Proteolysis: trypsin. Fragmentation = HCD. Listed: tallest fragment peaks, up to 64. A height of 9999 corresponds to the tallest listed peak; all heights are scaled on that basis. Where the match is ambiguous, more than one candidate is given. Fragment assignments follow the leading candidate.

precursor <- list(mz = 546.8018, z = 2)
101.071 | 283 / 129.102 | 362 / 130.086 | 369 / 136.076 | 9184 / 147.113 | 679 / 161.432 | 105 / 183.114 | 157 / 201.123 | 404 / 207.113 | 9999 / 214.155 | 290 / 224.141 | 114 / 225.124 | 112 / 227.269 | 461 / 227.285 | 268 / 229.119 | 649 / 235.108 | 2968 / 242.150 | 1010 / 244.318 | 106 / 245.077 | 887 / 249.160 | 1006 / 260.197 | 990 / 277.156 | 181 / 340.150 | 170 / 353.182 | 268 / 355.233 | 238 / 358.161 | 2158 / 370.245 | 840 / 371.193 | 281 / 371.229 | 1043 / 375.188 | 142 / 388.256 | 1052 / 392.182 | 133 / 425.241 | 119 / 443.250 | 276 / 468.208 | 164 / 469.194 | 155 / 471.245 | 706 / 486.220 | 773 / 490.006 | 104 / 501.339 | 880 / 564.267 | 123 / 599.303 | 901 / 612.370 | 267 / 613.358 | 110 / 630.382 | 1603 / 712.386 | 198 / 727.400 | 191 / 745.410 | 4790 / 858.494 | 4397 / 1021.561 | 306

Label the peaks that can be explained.
immonium Q: 101.071
y1-H2O: 129.102
y1-NH3: 130.086
immonium Y: 136.076
y1: 147.113
LD-CO internal: 201.123
a2: 207.113
IQ-CO internal: 214.155
LD internal: 229.119
b2: 235.108
IQ internal: 242.150
DE internal: 245.077
YL-CO internal: 249.160
y2: 260.197
YL internal: 277.156
LDE-H2O internal: 340.150
EIQ-H2O internal: 353.182
IQL internal: 355.233
LDE internal: 358.161
y3-H2O: 370.245
EIQ internal: 371.193
y3-NH3: 371.229
y3: 388.256
YLD internal: 392.182
LDEI internal: 471.245
DEIQ internal: 486.220
y4: 501.339
y5-H2O: 612.370
y5-NH3: 613.358
y5: 630.382
y6-H2O: 727.400
y6: 745.410
y7: 858.494
y8: 1021.561

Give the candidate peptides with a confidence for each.
AYLDEIQLK
Estimated probability: 0.99